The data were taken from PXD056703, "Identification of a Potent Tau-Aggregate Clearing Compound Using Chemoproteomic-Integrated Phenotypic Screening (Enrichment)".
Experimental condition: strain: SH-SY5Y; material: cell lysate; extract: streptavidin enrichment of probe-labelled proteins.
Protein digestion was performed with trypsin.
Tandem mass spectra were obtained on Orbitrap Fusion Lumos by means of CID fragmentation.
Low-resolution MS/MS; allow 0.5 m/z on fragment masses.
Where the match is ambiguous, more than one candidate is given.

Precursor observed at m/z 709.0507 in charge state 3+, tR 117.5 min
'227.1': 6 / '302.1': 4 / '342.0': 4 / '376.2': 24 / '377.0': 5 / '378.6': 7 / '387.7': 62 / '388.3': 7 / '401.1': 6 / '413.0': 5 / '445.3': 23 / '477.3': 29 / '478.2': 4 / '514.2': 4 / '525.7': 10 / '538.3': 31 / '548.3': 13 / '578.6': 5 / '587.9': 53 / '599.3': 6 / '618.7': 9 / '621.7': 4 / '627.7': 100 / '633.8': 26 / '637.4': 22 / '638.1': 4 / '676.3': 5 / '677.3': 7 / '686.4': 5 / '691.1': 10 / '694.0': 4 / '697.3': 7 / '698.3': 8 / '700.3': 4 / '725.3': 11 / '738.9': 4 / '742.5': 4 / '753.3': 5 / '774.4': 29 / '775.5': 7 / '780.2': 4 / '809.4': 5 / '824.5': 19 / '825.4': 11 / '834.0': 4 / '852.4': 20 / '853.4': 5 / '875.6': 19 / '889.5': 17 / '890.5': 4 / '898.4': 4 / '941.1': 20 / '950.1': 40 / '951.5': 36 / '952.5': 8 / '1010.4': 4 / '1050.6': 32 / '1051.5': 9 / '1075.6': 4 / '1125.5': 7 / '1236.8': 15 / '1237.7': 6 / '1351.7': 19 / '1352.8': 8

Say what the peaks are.
387.7 -> y5++; 587.9 -> y8++; 950.1 -> y16++; 951.5 -> b10; 1050.6 -> b11; 538.3 -> y7++; 477.3 -> y2; 774.4 -> y5; 376.2 -> y1; 445.3 -> y6++; 637.4 -> y9++; 941.1 -> y16-H2O++; 852.4 -> b9; 1351.7 -> b13; 875.6 -> b17++; 889.5 -> y6; 1236.8 -> b12; 548.3 -> y3; 725.3 -> a8 or b14++; 525.7 -> b11++; 1051.5 -> b11 13C; 618.7 -> b12++; 1352.8 -> b13 13C; 952.5 -> b10 13C; 775.5 -> y5 13C; 677.3 -> y4; 227.1 -> b2; 1237.7 -> b12 13C; 377.0 -> y1 13C; 853.4 -> b9 13C; 676.3 -> b13++; 753.3 -> b8; 890.5 -> y6 13C; 478.2 -> y2 13C; 1075.6 -> y7

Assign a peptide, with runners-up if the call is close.
IIPGADADVVVWDPEATK[TMT6plex]
Estimated probability: 99%
Not ruled out: none in contention

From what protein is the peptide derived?
Dihydropyrimidinase-related protein 5 (DPYSL5, Q9BPU6), residues 394 to 411.

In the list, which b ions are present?
b2, b8, b9, b10, b11, b12, b13 and b17.

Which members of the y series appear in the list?
y1, y2, y3, y4, y5, y6, y7, y8, y9 and y16.

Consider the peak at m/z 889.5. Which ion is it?
mz=889.5; ion=y6; description=the last 6 residues (DPEATK), charge 1+